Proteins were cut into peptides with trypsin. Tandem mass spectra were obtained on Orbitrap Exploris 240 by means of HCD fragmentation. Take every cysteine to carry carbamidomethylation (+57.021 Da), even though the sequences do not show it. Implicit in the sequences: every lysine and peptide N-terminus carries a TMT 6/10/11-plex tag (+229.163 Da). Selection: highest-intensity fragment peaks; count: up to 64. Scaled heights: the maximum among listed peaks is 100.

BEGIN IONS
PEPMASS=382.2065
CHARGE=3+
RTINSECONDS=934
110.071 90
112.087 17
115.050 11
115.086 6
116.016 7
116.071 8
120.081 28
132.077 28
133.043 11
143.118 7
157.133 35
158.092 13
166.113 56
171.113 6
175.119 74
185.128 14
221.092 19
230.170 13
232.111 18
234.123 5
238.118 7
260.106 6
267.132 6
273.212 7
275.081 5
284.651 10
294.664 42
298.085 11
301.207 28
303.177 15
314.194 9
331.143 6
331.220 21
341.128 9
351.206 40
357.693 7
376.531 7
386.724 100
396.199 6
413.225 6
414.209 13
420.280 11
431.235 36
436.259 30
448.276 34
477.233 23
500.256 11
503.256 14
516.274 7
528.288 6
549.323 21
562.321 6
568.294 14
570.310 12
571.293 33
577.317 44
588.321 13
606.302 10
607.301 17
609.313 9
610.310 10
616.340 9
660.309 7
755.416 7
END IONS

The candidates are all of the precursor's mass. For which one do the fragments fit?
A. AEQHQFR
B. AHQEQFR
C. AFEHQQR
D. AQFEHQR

(C)
The matched b and y ions number 2 for A, 2 for B, 9 for C and 3 for D.

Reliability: very high
Peak annotations: 110.071 -> imm(H) | 112.087 -> imm(R-NH3) | 120.081 -> imm(F) | 158.092 -> y1-NH3 | 175.119 -> y1 | 230.170 -> intact tag | 273.212 -> a1 | 284.651 -> y4 2+ | 301.207 -> b1 | 303.177 -> y2 | 357.693 -> b4 2+ | 376.531 -> precursor-NH3 3+ | 413.225 -> y3-H2O | 414.209 -> y3-NH3 | 420.280 -> a2 | 431.235 -> y3 | 448.276 -> b2 | 477.233 -> b6-NH3 2+ | 549.323 -> a3 | 568.294 -> y4 | 577.317 -> b3